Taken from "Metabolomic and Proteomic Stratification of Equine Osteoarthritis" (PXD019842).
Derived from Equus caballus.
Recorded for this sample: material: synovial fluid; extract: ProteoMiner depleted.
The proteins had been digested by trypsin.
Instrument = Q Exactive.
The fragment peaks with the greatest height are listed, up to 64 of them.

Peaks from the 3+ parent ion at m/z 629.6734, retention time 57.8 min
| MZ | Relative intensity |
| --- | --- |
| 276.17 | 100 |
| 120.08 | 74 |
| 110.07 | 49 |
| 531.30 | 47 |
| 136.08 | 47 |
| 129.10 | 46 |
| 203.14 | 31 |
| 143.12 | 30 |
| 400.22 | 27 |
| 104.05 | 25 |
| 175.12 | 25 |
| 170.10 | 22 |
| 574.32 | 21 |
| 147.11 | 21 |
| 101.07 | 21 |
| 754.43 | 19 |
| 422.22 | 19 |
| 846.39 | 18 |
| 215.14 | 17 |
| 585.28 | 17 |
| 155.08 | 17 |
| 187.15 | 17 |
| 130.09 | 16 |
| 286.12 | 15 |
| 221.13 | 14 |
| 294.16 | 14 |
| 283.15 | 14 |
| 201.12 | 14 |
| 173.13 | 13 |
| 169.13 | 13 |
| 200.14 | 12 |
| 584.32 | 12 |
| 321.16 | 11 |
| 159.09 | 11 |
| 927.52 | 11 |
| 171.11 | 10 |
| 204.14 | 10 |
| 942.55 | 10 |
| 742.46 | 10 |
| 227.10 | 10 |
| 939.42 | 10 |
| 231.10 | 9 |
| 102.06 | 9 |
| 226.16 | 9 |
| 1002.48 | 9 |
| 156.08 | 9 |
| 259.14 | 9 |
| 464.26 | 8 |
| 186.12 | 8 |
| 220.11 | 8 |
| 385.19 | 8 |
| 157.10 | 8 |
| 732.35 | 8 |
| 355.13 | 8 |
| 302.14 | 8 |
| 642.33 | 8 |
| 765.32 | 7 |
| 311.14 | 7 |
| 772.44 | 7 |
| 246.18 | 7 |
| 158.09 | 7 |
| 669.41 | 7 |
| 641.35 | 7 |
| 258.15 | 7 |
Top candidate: [+57.0215]-VHQYFNVGLIQPGMVK
Reliability: 80%
Other candidates: VH[+57.0215]QYFNVGLIQPGMVK (confidence 10%)
The site of the modification is ambiguous.
From protein: Complement C3 (C3, A0A9L0RG95)
Taxon: Equus caballus
Marked peaks, taking the likeliest candidate: 101.07 imm Q; 104.05 imm M; 110.07 imm H; 120.08 imm F; 129.10 a1; 130.09 y1-NH3; 136.08 imm Y; 143.12 internal GL-CO; 147.11 y1; 155.08 internal PG; 157.10 b1; 171.11 internal GL; 246.18 y2; 283.15 internal YF-CO; 286.12 internal PGM; 294.16 b2; 311.14 internal YF; 385.19 internal PGMV; 422.22 b3; 531.30 y5; 585.28 b4; 642.33 y6-NH3; 732.35 b5; 772.44 y7; 846.39 b6; 942.55 y9; 1002.48 b8